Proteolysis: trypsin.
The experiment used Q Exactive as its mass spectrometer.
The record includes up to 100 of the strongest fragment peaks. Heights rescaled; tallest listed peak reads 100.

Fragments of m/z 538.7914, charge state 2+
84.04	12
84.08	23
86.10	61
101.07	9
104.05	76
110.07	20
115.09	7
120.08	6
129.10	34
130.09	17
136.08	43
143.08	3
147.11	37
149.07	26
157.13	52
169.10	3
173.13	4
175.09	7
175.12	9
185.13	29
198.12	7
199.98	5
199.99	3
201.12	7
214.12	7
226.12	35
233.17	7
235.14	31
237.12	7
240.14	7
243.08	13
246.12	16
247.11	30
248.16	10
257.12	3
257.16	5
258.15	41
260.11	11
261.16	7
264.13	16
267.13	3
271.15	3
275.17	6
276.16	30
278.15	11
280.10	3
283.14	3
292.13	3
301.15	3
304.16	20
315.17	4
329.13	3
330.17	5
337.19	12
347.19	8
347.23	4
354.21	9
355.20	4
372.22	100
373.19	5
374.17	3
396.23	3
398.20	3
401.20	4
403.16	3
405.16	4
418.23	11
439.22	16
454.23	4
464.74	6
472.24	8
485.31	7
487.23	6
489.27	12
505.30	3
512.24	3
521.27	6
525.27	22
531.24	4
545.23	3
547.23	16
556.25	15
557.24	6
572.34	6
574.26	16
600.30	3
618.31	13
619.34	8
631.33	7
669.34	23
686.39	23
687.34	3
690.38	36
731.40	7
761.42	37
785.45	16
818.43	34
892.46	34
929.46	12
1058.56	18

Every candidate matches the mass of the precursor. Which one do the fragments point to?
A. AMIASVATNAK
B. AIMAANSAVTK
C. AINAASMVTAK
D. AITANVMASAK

Answer: B

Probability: 0.98
Annotation: immonium K-NH3 (84.08) | immonium L/I (86.10) | immonium M (104.05) | y1-H2O (129.10) | y1-NH3 (130.09) | y1 (147.11) | a2 (157.13) | b2 (185.13) | internal-SAV-H2O (240.14) | y2 (248.16) | internal-AAN (257.12) | internal-SAV (258.15) | y3 (347.23) | y5 (505.30) | y6 (619.34) | y7 (690.38) | y8 (761.42) | y9 (892.46)
Probably co-isolated: MQSLEAAAEK (2+), giving b2 (260.11) | y2 (276.16) | y3 (347.19) | y4 (418.23) | y5 (489.27) | y6 (618.31) | y7 (731.40) | y8 (818.43)